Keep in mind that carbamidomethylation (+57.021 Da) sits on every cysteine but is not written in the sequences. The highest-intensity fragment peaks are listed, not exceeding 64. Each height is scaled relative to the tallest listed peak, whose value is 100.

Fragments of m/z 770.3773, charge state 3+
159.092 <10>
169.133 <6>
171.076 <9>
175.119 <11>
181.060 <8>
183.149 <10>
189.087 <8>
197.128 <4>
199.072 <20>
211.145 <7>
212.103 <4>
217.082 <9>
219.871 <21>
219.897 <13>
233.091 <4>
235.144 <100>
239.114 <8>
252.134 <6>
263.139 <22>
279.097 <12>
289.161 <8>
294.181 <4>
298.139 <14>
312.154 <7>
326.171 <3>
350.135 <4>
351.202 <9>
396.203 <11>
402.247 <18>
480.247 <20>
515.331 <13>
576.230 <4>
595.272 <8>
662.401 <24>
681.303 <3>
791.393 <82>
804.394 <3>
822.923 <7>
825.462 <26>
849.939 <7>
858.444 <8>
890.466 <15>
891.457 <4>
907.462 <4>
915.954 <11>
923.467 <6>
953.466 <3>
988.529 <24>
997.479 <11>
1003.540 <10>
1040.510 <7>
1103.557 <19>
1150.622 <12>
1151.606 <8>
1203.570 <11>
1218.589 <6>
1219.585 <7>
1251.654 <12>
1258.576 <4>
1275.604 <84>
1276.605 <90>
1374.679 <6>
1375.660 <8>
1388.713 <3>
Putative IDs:
  ESVYDAAGQHTFLVPVDEGFK, almost certain
Modifications: none
Molecular formula: C105H153N25O34
Calculated mass: 2308.1012 Da
Intensity explained: 31%
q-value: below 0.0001
Protein match: Fasciclin-1 (Fas1, P10674)
Residues: 192-212
Protein's organism: Drosophila melanogaster
Precursor neutral mass: 2308.110 Da
Order not shown by the fragments: E1-S2, A7-Q9, P15-V16, F20-K21
Explained peaks:
a2 189.087
b2-H2O 199.072
b2 217.082
y2 294.181
y5^2 298.139
int(PVD) 312.154
int(YDA) 350.135
y3 351.202
y7^2 396.203
y4 480.247
b5-H2O 576.230
y5 595.272
y7 791.393
y15^2 822.923
y16-NH3^2 849.939
y16^2 858.444
y8 890.466
y17^2 915.954
y18^2 997.479
y9 1003.540
y10 1150.622
y11 1251.654
y12 1388.713
Probably mixed in: YVGDDYYFIINR, charge 2, m/z 769.37; its peaks: y1 175.119, b2 263.139, y2 289.161, y3 402.247, y4 515.331, y5 662.401, y6 825.462, y7 988.529, y8 1103.557, y10 1275.604

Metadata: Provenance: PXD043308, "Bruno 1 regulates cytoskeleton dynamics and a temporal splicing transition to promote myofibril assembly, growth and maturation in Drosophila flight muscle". Sampled organism(s): Drosophila melanogaster. Sample conditions: material: flight muscle. Protein digestion was performed with trypsin. Data were collected with HCD fragmentation on Q Exactive HF.